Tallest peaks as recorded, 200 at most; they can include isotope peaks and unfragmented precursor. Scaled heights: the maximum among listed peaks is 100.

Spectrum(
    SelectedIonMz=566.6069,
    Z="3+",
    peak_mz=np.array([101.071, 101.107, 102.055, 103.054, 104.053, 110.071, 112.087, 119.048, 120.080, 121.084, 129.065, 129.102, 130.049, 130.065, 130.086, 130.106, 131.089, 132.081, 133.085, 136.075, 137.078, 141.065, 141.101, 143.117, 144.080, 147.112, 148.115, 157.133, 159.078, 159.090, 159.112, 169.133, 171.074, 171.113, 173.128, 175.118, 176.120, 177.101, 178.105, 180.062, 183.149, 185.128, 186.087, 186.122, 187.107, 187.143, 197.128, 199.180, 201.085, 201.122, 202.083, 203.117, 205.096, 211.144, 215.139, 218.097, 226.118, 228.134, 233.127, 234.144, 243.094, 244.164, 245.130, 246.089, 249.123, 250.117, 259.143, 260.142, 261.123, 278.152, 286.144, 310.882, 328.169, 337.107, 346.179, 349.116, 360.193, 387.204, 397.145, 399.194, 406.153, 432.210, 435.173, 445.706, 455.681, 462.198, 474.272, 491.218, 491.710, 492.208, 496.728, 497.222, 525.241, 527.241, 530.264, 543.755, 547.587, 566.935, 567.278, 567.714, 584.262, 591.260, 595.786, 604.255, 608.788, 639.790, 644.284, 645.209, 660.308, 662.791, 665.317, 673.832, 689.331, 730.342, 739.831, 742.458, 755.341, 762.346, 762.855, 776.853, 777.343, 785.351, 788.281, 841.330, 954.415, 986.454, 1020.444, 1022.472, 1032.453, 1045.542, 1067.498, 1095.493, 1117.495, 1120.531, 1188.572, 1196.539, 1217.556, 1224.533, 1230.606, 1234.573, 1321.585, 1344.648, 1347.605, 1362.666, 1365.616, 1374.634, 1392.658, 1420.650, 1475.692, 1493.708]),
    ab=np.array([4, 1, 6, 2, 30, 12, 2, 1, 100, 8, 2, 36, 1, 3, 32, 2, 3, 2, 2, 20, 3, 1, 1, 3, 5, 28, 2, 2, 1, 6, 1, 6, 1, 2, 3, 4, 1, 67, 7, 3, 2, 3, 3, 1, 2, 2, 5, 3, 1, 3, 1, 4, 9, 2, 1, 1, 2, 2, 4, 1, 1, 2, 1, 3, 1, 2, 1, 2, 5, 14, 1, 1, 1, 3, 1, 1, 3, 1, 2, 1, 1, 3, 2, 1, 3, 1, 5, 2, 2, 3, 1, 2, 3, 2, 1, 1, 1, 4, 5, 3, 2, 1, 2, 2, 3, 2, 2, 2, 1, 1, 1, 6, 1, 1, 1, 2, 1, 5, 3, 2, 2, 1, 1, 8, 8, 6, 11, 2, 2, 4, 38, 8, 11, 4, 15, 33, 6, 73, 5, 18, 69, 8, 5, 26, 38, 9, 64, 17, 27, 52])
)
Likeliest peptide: no confident match
Neutral mass: 1696.799 Da

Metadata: Proteins were proteolysed with trypsin. MS used: Q Exactive. Multiply charged fragments may be listed at their singly charged m/z, since the data were charge-deconvoluted.